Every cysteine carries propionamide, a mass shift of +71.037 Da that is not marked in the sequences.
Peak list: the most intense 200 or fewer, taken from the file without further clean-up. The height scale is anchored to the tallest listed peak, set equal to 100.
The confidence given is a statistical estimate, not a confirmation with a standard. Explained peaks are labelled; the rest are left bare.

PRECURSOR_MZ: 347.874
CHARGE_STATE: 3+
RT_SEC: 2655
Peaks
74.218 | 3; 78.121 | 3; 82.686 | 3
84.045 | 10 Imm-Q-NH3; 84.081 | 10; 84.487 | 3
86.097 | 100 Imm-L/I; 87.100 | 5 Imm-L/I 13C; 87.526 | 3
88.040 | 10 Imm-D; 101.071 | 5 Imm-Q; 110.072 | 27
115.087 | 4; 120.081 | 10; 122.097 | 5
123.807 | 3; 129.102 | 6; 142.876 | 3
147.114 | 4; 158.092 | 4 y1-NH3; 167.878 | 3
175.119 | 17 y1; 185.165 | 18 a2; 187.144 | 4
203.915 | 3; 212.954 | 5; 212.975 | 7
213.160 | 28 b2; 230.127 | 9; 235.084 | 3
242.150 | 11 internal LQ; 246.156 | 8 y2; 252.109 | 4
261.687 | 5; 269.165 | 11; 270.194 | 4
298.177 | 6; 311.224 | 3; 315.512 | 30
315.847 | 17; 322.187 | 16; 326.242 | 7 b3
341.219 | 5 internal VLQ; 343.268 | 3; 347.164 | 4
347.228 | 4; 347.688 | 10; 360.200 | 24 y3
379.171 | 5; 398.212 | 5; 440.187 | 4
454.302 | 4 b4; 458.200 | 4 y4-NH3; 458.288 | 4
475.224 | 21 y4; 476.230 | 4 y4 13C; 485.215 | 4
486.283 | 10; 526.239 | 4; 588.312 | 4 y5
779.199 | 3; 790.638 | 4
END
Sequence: IVLQIDNAR (50%); LVLQIDNAR (50%)
These differ only by I and L, which have the same mass.

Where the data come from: Derived from Bos taurus. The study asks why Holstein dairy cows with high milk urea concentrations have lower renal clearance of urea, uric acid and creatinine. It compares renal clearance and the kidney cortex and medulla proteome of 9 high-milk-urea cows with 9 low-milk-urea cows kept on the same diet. The sample: strain: German Holstein; material: kidney cortex and medulla; medium: total mixed ration, 15% crude protein. Digest: trypsin. MS/MS acquired on Q Exactive HF.